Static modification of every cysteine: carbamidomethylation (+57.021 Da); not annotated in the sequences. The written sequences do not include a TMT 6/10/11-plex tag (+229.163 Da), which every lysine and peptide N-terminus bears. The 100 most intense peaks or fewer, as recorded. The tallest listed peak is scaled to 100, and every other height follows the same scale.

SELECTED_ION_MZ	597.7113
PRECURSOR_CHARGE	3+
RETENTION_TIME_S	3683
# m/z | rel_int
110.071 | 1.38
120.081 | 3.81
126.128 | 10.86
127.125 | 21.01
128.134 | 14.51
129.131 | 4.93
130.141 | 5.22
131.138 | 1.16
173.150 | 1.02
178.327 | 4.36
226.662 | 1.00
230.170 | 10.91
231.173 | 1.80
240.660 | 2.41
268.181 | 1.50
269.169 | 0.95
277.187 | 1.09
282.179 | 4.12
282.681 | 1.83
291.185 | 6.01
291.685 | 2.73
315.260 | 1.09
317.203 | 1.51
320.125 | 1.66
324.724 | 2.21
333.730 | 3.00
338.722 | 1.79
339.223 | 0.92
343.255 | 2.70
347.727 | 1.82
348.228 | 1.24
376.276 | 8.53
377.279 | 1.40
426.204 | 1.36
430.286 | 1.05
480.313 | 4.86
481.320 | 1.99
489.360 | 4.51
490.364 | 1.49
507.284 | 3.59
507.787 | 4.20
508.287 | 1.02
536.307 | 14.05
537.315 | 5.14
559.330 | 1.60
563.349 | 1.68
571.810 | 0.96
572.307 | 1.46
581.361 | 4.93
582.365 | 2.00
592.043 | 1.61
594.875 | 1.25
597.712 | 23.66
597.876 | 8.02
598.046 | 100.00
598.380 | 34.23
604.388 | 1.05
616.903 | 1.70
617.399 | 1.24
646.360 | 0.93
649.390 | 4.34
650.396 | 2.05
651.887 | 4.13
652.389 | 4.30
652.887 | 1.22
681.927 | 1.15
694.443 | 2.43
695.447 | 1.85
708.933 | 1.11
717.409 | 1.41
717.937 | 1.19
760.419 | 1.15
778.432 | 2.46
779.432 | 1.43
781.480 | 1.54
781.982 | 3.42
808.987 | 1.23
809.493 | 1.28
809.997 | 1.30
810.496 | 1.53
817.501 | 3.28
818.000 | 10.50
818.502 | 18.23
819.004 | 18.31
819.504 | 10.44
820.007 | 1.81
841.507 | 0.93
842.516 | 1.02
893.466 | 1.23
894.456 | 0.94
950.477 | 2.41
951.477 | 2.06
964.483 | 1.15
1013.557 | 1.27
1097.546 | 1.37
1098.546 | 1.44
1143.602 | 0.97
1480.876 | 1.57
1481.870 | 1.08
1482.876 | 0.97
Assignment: SLESALKDLK
Confidence: 0.90
Precursor mass error: -0.1 ppm
Source protein: Actin-related protein 2/3 complex subunit 1B (ARPC1B, O15143)
Residues: 361-370
Order not fixed by the main ion series: A5-K7
Marked peaks: 376.276: y1 | 489.360: y2 | 604.388: y3 | 616.903: y7^2 | 317.203: b1 | 430.286: b2 | 559.330: b3 | 646.360: b4 | 651.887: b8^2 | 597.712: precursor^3 | 230.170: cleaved tag | 126.128: reporter ion | 127.125: reporter ion | 128.134: reporter ion | 129.131: reporter ion | 130.141: reporter ion | 131.138: reporter ion | 231.173: cleaved tag+i | 377.279: y1+i | 490.364: y2+i | 617.399: y7^2+i | 652.389: b8^2+i | 652.887: b8^2+2i

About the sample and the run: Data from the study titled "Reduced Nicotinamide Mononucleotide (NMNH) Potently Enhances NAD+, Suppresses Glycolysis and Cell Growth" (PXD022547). The analysed material came from Homo sapiens. The proteins had been digested by trypsin. Peptides were fragmented with HCD and the spectra were recorded on Orbitrap Fusion Lumos.